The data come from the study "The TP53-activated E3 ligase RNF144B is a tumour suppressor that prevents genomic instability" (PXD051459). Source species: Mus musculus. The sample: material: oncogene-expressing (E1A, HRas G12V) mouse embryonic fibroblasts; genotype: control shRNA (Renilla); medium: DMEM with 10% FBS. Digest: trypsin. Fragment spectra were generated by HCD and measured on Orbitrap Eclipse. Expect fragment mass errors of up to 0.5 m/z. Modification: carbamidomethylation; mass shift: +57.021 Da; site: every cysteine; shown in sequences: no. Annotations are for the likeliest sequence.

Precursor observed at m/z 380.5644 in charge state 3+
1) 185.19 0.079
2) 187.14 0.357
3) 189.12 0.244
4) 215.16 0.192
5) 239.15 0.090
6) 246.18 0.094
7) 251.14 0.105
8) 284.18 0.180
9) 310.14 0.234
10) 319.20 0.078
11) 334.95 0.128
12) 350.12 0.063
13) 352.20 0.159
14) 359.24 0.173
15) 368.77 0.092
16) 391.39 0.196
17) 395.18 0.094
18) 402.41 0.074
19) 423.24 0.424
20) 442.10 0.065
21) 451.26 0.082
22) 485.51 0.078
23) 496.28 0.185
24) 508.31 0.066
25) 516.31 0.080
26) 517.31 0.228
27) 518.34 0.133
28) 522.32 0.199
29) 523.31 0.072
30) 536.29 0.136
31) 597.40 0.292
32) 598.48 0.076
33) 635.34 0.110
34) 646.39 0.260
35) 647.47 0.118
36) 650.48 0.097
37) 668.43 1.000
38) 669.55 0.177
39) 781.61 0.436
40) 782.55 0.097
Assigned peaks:
y(6): 668.43
y(7): 781.61
y(5): 597.40
y(7)++ or b(8)++: 391.39
y(4): 496.28
y(6) isotope: 669.55
y(3) or b(4): 359.24
y(6)++: 334.95
y(7) isotope: 782.55
y(2): 246.18
y(9)++: 485.51
y(5) isotope: 598.48
y(8)++: 442.10
Peptide: GLSTIATHLVK, probability 99%
Elemental formula: C51H90N14O15; Precursor mass error: +0.3 ppm; Explained intensity: 43%; Bond coverage: 7 of 10; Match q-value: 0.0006; Protein match: Eukaryotic translation elongation factor 1 epsilon-1 (Eef1e1, Q9D1M4); Location: 43-53; Taxon: Mus musculus; Neutral mass: 1138.671 Da; Termini: one end was not made by the enzyme; Order not fixed by the main ion series: G1-L2, H8-L9, V10-K11